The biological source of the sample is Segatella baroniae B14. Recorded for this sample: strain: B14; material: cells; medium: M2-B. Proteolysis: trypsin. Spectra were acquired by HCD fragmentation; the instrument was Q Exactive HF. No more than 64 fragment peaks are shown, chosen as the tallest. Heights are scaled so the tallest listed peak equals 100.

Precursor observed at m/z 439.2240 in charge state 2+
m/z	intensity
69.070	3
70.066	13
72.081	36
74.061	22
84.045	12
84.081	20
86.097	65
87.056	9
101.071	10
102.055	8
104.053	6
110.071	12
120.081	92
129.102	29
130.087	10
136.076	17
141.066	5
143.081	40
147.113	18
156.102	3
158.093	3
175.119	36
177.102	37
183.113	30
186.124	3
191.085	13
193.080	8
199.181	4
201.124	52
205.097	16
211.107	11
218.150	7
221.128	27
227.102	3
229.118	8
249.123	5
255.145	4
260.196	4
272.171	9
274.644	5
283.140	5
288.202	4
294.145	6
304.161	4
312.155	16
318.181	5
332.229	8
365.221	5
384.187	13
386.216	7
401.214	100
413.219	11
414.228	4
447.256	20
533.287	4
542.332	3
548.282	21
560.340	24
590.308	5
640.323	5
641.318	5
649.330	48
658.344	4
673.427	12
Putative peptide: EVTFPER
Assignment confidence: fairly high, 95%
Other contenders: none
Modifications: none
Formula: C39H60N10O13
Calculated monoisotopic mass: 876.4341 Da
Precursor error: -0.8 ppm
Matched intensity: 51%
Bonds covered: 5 of 6
Measured neutral mass: 876.433 Da
Residues the ladder does not order: E1-V2
Labelled peaks: 70.066: immonium P, 72.081: immonium V, 74.061: immonium T, 84.045: immonium E-H2O, 102.055: a1, 120.081: immonium F, 158.093: y1-NH3, 175.119: y1, 201.124: a2, 211.107: b2-H2O, 221.128: internal TF-CO, 227.102: internal PE, 229.118: b2, 249.123: internal TF, 274.644: y4 2+, 304.161: y2, 312.155: b3-H2O, 384.187: y3-NH3, 401.214: y3, 548.282: y4, 649.330: y5